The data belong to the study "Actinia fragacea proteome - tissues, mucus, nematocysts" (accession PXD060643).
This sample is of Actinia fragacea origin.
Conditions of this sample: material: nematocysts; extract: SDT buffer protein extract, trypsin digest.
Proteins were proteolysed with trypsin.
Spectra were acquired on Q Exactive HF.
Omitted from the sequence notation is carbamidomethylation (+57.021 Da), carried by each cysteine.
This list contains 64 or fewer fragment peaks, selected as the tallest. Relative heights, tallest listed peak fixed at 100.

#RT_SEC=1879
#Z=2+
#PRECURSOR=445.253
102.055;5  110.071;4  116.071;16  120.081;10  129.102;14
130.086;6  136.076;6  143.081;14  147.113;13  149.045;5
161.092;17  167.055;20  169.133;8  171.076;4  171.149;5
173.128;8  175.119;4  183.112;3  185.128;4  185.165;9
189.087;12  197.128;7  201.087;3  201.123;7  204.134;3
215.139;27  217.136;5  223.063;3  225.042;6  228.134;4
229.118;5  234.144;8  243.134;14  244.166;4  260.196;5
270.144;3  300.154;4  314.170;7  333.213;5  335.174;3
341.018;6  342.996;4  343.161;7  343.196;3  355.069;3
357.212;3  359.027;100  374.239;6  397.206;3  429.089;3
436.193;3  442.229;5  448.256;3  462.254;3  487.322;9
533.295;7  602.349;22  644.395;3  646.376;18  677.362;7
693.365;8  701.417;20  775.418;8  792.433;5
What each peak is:
129.102	y1-H2O
130.086	y1-NH3
147.113	y1
161.092	a2
171.076	b2-H2O
189.087	b2
244.166	y4++
260.196	y2
270.144	b3-H2O
343.161	int. DIN
357.212	y3-NH3
374.239	y3
442.229	int. VDIN
487.322	y4
602.349	y5
701.417	y6
Best match: STVDINLK (high, 99%)
Modifications: none
Formula: C38H68N10O14
Calculated mass: 888.4916 Da
Explained intensity: 26%
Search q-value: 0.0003
Precursor neutral mass: 888.491 Da